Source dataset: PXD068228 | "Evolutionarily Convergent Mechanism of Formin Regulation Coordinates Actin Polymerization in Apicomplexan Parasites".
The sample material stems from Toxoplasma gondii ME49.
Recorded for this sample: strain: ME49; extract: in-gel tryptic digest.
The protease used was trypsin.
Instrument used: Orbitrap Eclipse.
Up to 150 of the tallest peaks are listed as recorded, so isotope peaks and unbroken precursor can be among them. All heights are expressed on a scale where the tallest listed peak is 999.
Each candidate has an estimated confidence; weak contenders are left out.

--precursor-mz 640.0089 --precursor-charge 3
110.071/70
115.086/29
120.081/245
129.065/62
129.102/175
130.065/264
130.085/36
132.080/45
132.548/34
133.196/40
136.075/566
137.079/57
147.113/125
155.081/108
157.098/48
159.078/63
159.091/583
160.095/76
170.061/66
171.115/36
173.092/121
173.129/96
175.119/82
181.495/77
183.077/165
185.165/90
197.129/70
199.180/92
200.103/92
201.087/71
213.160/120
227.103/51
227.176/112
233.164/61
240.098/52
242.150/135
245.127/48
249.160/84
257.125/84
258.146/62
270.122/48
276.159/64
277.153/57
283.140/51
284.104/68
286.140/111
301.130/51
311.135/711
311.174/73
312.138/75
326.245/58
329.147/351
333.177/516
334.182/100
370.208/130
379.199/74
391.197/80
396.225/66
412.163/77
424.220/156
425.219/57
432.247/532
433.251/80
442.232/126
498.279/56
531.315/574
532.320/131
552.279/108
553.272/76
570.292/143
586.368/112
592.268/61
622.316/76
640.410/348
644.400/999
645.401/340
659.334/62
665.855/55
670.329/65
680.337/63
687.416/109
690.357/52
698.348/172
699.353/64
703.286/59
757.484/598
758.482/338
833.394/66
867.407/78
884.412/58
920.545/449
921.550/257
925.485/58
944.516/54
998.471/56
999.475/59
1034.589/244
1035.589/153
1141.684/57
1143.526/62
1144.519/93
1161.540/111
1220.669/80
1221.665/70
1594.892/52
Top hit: EAQLQQWNYLLVVGEK [0.99]
PTMs: none | Monoisotopic mass: 1916.9996 Da | Share of listed intensity explained: 76% | Cleavages seen: 14 of 15 | Source protein: threonine--tRNA ligase (TGME49_300260, S8EWL8) | Position in protein: 777-792 | Protein's organism: Toxoplasma gondii | Neutral mass: 1917.005 Da
Ion assignments: 129.102 -> y1-H2O; 130.085 -> y1-NH3; 136.075 -> Y immonium; 137.079 -> Y immonium 13C; 147.113 -> y1; 157.098 -> int VG; 159.091 -> W immonium; 160.095 -> W immonium 13C; 173.092 -> a2; 183.077 -> b2-H2O; 185.165 -> int LV-CO; 199.180 -> int LL-CO; 200.103 -> int AQ; 201.087 -> b2; 213.160 -> int LV; 227.176 -> int LL; 242.150 -> int QL; 249.160 -> int YL-CO; 257.125 -> int QQ; 258.146 -> y2-H2O; 276.159 -> y2; 277.153 -> int YL; 286.140 -> int VGE; 301.130 -> int WN; 311.135 -> b3-H2O; 312.138 -> b3-H2O 13C; 326.245 -> int LLV; 329.147 -> b3; 333.177 -> y3; 334.182 -> y3 13C; 370.208 -> int QLQ; 391.197 -> int NYL; 424.220 -> b4-H2O; 425.219 -> b4-H2O 13C; 432.247 -> y4; 433.251 -> y4 13C; 442.232 -> b4; 531.315 -> y5; 532.320 -> y5 13C; 552.279 -> b5-H2O; 570.292 -> b5; 644.400 -> y6; 645.401 -> y6 13C; 680.337 -> b6-H2O; 698.348 -> b6; 699.353 -> b6 13C; 757.484 -> y7; 758.482 -> y7 13C; 867.407 -> b7-NH3; 920.545 -> y8; 921.550 -> y8 13C; 998.471 -> b8; 999.475 -> b8 13C; 1034.589 -> y9; 1035.589 -> y9 13C; 1143.526 -> b9-H2O; 1144.519 -> b9-NH3; 1161.540 -> b9; 1220.669 -> y10; 1221.665 -> y10 13C